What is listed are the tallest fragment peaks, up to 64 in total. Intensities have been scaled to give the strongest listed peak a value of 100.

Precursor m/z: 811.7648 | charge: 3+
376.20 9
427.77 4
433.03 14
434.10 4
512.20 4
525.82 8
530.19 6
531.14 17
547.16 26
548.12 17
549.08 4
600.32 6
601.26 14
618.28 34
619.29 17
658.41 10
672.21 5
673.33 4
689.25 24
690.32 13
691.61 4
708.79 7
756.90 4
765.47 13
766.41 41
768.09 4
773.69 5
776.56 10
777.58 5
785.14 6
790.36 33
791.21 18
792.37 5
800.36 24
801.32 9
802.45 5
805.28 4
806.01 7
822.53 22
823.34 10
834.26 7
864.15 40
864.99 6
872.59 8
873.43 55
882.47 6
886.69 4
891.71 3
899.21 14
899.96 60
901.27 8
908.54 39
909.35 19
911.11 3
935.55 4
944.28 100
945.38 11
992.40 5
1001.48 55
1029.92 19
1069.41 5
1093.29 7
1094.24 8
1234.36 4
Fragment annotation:
  376.20 y1
  433.03 y2
  547.16 y3
  618.28 y4
  689.25 y5
  790.36 y6
  1234.36 y10
  427.77 b6++
  822.53 b13++
  873.43 b14++
  908.54 b15++
  944.28 b16++
  1001.48 b17++
  1029.92 b18++
  530.19 y3-NH3
  601.26 y4-NH3
  672.21 y5-NH3
  899.21 b15-H2O++
  434.10 y2 iso1
  619.29 y4 iso1
  690.32 y5 iso1
  791.21 y6 iso1
Suggested sequence: [TMT6plex]-LHTTGDLTMDTDLTAANGK[TMT6plex]
Assignment confidence: 99%
Chemical formula: C97[13C]8H175N25[15N]2O36S
Calculated mass: 2432.2623 Da
Mass error: +4.2 ppm
Intensity explained: 55%
Backbone bonds with an ion: 8 of 18
Observed mass: 2432.273 Da
Order not fixed by the main ion series: L1-D6, L7-M9, D10-L13

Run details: Species in the dataset: Homo sapiens and Mus musculus. Conditions of this sample: material: hippocampus; tmt channels: Ubqln2 knockout and wild type littermates mixed; method: TMT10-plex SPS-MS3, Orbitrap Fusion; fraction: 5. Peptides were produced with trypsin as the protease. The method of fragmentation was CID. Fragment m/z values are accurate only to about 0.5.